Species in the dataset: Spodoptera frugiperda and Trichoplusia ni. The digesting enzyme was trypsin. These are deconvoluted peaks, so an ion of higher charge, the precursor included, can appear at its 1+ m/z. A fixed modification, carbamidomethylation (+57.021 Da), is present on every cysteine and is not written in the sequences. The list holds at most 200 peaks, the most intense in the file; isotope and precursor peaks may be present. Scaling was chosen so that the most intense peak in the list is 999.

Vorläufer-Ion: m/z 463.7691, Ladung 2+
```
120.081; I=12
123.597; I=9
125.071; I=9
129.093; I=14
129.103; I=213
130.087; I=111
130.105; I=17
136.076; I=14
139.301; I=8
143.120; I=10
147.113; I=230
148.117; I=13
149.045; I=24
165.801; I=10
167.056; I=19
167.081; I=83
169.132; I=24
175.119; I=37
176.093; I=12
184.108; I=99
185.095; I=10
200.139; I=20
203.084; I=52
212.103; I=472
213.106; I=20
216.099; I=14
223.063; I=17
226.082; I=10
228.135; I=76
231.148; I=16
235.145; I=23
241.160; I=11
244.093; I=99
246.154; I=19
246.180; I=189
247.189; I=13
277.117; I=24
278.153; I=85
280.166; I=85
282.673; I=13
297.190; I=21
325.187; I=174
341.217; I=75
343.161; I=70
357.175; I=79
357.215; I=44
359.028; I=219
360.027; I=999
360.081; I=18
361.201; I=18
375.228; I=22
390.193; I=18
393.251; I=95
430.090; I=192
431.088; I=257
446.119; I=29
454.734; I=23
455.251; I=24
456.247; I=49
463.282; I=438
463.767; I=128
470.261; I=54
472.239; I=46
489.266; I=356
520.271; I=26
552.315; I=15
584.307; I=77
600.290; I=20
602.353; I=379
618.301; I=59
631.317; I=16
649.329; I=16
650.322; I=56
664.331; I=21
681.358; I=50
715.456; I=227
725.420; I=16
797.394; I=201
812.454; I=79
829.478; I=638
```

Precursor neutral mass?
925.524 Da, i.e. (m/z − 1.00728) × 2.

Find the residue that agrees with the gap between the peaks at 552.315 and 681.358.
The gap is 129.043, which matches glutamate (E), residue mass 129.043.

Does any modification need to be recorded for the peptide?
No modifications to list.

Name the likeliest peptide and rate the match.
PNIINEVK
Confidence in the match: very strong
Also possible: none close

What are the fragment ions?
829.478 [y7], 212.103 [b2], 602.353 [y5], 489.266 [y4], 147.113 [y1], 129.103 [y1-H2O], 246.180 [y2], 325.187 [b3], 463.767 [parent^2], 130.087 [y1-NH3], 244.093 [int(NE)], 184.108 [a2], 357.175 [int(INE)], 812.454 [y7-NH3], 228.135 [int(NI)], 341.217 [int(NII)], 343.161 [int(NEV)], 470.261 [int(IINE)], 681.358 [b6], 456.247 [int(INEV)], 472.239 [y4-NH3], 357.215 [y3-H2O], 375.228 [y3], 297.190 [a3], 664.331 [b6-NH3], 213.106 [b2+i], 200.139 [int(NI-CO)], 130.105 [y1-H2O+i], 552.315 [b5], 216.099 [int(NE-CO)], 148.117 [y1+i], 226.082 [int(NE-H2O)]

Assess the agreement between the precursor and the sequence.
The calculated m/z equals 463.7689; accordingly, the error equals +0.4 ppm.

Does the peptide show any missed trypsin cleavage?
None were missed.

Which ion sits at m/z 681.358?
m/z 681.358, ion b6, the first 6 residues (PNIINE), charge 1+.

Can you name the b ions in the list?
b2, b3, b5 and b6.